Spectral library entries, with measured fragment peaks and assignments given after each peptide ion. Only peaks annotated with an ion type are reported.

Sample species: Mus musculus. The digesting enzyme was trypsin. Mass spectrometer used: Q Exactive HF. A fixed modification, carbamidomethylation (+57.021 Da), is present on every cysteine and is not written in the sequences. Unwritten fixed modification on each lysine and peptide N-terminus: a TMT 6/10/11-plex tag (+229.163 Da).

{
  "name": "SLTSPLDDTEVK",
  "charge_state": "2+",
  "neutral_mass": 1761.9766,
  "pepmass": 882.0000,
  "peaks": [[230.170,100,"whole tag"],[376.276,57,"y1"],[317.202,51,"b1"],[531.334,31,"b3"],[475.344,25,"y2"],[705.436,23,"y4"],[402.291,19,"a2"],[618.366,19,"b4"],[1145.625,19,"y8"],[600.355,19,"b4-H2O"],[430.286,18,"b2"],[943.530,16,"b7"],[820.461,16,"y5"],[289.207,15,"a1"],[935.489,8,"y6"],[326.171,7,"internal PLD"],[1288.650,6,"b10"],[503.339,6,"a3"],[412.276,4,"b2-H2O"]]
}
Conf.: firm

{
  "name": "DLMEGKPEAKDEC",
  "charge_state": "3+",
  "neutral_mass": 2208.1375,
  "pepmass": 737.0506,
  "peaks": [[230.170,100,"whole tag"],[345.197,32,"b1"],[1077.509,15,"y7"],[458.281,14,"b2"],[718.364,10,"b4"],[589.322,9,"b3"],[430.286,8,"a2"],[770.425,6,"internal PEAKD"],[851.413,5,"y5"],[566.826,4,"b6++"],[544.330,4,"internal EGK"],[775.384,4,"b5"],[679.872,3,"b8++"],[746.396,3,"y9++"]]
}
Conf.: firm